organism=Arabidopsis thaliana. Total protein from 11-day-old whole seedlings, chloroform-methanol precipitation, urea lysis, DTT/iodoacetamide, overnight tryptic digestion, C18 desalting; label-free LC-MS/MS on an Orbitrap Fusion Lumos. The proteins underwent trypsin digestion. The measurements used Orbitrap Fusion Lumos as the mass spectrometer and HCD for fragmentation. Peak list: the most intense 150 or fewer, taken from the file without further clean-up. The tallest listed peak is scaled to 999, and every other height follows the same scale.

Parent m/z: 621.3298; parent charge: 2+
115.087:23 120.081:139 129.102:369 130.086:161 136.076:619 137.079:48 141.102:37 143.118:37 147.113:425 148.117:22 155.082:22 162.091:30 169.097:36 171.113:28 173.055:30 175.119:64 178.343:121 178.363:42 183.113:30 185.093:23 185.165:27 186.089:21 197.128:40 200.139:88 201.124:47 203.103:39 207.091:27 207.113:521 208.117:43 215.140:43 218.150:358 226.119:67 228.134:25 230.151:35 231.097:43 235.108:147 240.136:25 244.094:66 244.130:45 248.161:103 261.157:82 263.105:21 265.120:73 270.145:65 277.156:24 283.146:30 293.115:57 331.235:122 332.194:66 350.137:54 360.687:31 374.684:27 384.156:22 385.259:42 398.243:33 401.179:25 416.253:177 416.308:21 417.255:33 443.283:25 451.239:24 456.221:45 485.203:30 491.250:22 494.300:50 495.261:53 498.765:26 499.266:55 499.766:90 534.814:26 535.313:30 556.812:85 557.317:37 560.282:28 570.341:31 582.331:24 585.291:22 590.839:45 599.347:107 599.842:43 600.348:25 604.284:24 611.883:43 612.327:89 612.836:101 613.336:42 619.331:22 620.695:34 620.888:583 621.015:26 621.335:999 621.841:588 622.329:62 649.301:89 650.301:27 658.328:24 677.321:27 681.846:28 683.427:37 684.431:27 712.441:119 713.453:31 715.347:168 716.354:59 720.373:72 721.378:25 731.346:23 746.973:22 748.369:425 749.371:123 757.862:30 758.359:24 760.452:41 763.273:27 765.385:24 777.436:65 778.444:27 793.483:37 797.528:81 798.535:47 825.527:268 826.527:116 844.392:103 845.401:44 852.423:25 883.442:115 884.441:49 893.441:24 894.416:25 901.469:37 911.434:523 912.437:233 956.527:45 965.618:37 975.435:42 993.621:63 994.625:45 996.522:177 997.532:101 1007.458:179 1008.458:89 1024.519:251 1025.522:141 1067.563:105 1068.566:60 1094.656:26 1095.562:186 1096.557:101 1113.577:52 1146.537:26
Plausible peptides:
1) ERDTFVYLAK - 99%
Mods: none; Theoretical neutral mass: 1240.6452 Da; Precursor error: -0.1 ppm; Intensity explained: 54%; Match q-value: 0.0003; Measured neutral mass: 1240.645 Da
Marked peaks:
m/z 147.113: y1
m/z 218.150: y2
m/z 331.235: y3
m/z 494.300: y4
m/z 956.527: y8
m/z 556.812: y9^2
m/z 401.179: b3
m/z 649.301: b5
m/z 748.369: b6
m/z 374.684: b6^2
m/z 911.434: b7
m/z 456.221: b7^2
m/z 1024.519: b8
m/z 1095.562: b9
m/z 129.102: y1-H2O
m/z 130.086: y1-NH3
m/z 200.139: y2-H2O
m/z 201.124: y2-NH3
m/z 384.156: b3-NH3
m/z 485.203: b4-NH3
m/z 731.346: b6-NH3
m/z 894.416: b7-NH3
m/z 720.373: a6
m/z 883.442: a7
m/z 996.522: a8
m/z 1067.563: a9
m/z 612.327: parent-H2O^2
m/z 621.335: parent^2
m/z 277.156: int YL
m/z 120.081: Imm-F
m/z 136.076: Imm-Y
m/z 137.079: Imm-Y+i
m/z 148.117: y1+i
m/z 557.317: y9^2+i
m/z 621.841: parent^2+i
m/z 650.301: b5+i
m/z 721.378: a6+i
m/z 749.371: b6+i
m/z 884.441: a7+i
m/z 912.437: b7+i
m/z 997.532: a8+i
m/z 1025.522: b8+i
m/z 1068.566: a9+i
m/z 1096.557: b9+i